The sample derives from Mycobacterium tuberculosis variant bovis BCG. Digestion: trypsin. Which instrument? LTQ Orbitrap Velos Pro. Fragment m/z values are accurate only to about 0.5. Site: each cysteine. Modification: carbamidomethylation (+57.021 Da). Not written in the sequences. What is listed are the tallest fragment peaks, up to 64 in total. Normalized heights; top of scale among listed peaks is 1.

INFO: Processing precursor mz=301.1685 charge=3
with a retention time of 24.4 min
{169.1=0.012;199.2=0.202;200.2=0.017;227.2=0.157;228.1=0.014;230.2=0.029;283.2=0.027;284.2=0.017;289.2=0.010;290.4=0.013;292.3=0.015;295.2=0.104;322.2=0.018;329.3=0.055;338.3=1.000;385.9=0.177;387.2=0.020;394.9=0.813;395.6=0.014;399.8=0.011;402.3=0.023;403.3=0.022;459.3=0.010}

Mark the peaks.
- a2, 199.2
- b2, 227.2
- y3^2, 230.2
- precursor-H2O^3, 295.2
- y5-H2O^2, 329.3
- y5^2, 338.3
- y6-H2O^2, 385.9
- y6^2, 394.9

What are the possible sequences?
ILTDHFR
Reliability: 98%

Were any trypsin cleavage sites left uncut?
No missed cleavages.

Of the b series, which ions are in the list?
b2.

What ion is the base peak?
The peak at m/z 338.3 comes from y5^2, that is, the last 5 residues (TDHFR), charge 2+.

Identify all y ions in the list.
y3, y5 and y6.